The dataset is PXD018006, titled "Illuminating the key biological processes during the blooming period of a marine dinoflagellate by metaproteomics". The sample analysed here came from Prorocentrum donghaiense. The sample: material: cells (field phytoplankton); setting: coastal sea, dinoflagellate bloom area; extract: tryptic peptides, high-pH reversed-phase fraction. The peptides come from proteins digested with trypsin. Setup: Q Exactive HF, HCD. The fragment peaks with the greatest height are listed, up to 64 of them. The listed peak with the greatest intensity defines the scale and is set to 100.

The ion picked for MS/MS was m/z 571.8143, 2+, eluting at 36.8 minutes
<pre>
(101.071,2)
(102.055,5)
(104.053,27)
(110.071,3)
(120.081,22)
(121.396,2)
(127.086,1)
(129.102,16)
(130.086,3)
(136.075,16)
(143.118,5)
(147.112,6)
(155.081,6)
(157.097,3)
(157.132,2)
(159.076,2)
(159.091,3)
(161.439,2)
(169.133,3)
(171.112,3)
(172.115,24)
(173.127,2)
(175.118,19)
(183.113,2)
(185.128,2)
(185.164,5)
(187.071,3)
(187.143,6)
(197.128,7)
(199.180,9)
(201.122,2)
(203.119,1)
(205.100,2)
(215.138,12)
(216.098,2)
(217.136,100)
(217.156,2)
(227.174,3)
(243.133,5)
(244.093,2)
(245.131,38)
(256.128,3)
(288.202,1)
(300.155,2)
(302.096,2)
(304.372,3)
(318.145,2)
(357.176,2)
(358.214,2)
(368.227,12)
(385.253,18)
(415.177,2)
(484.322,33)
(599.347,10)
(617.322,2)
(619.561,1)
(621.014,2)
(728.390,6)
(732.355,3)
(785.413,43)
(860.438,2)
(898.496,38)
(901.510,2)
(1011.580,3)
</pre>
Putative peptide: MLLGEDVPLR
Conf.: confident
Mods: none
Chemical formula: C50H87N13O15S
Error: -2.2 ppm
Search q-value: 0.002
Protein: Dynamin-type G domain-containing protein (PCOR1329_LOCUS18076, A0ABN9R958)
Precursor neutral mass: 1141.614 Da
Order not shown by the fragments: none
Peak labels:
175.118 → y1 +R
288.202 → y2 +L
385.253 → y3 +P
484.322 → y4 +V
599.347 → y5 +D
728.390 → y6 +E
785.413 → y7 +G
898.496 → y8 +L
1011.580 → y9 +L
245.131 → b2 +ML
358.214 → b3 +L
368.227 → y3-17
217.136 → a2
143.118 → LG-28 internal
159.076 → GE-28 internal
169.133 → VP-28 internal
171.112 → LG internal
187.071 → GE internal
197.128 → VP internal
199.180 → LL-28 internal
227.174 → LL internal
300.155 → LGE internal
302.096 → GED internal
102.055 → imm(E)
104.053 → imm(M)